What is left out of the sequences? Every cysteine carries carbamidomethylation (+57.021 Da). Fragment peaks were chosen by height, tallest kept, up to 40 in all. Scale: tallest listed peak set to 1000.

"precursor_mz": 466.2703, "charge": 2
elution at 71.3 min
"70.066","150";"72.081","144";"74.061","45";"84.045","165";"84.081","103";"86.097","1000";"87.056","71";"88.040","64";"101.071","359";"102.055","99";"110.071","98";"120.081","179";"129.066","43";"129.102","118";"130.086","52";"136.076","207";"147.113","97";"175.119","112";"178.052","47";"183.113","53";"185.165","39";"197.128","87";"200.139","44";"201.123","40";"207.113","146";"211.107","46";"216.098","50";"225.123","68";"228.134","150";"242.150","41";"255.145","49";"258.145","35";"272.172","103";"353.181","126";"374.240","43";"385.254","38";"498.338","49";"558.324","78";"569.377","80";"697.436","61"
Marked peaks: 175.12 y1 +R, 272.17 y2 +P, 385.25 y3 +L, 498.34 y4 +L, 569.38 y5 +A, 697.44 y6 +Q, 255.15 y2-NH3, 207.11 a2, 70.07 P immonium, 84.05 Q-NH3 immonium, 86.10 L/I immonium, 101.07 Q immonium, 136.08 Y immonium
ID: AYQALLPR [0.99]
PTMs: none | Cleavages seen: 6 of 7 | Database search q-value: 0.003 | Observed mass: 930.526 Da | Order not fixed by the main ion series: A1-Y2

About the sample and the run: Sample details: material: archaeological vase residue (pulverized pottery); extract: SDS digest with trypsin (S-Trap). Proteins were cut into peptides with trypsin. Spectra from Q Exactive Plus, fragmentation method HCD.